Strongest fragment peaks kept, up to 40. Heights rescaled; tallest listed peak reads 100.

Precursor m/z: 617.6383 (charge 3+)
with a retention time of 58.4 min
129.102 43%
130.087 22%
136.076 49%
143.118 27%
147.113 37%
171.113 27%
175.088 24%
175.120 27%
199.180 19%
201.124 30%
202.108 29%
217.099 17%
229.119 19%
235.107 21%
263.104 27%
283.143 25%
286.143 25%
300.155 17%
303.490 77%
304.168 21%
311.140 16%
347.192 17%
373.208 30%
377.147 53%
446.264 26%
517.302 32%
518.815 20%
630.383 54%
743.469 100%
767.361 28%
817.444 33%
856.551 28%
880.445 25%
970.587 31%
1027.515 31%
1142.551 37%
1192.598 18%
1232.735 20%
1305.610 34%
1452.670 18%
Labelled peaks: y1 +K at 147.113, y3 +PE at 373.208, y6 +EQH at 767.361, y7 +I at 880.445, y8 +F at 1027.515, y9 +D at 1142.551, y10 +Y at 1305.610, y11 +F at 1452.670, b2 +VA at 171.113, b3 +D at 286.143, y1-H2O at 129.102, y1-NH3 at 130.087, a2 at 143.118, internal ADI at 300.155, imm. Y at 136.076
Proposed peptide: VADIFYDFIEQHPEK [very strong, 99%]
Mods: none | Elemental formula: C87H123N19O26 | Calculated mass: 1849.8887 Da | Precursor mass error: +2.4 ppm | Intensity explained: 36% | Bond coverage: 10 of 14 | Protein match: Caspase-activated DNase (Drep4, Q9NDR2) | Residues: 139-153 | Species: Drosophila melanogaster | Order not shown by the fragments: V1-A2, E10-H12, P13-E14
Likely co-fragmented peptide: FDNILLAVAEK, 2+, precursor 616.85. Ions: b2 at 263.104, y3 at 347.192, b3 at 377.147, y4 at 446.264, y6 at 630.383, y7 at 743.469, y8 at 856.551, y9 at 970.587

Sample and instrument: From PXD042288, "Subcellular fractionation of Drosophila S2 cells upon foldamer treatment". The sample was prepared from Drosophila melanogaster. Experimental condition: material: cultured cells; medium: Schneider's Drosophila medium; time: 48 h. Proteins were proteolysed with trypsin. Fragmentation: HCD; instrument: Q Exactive HF.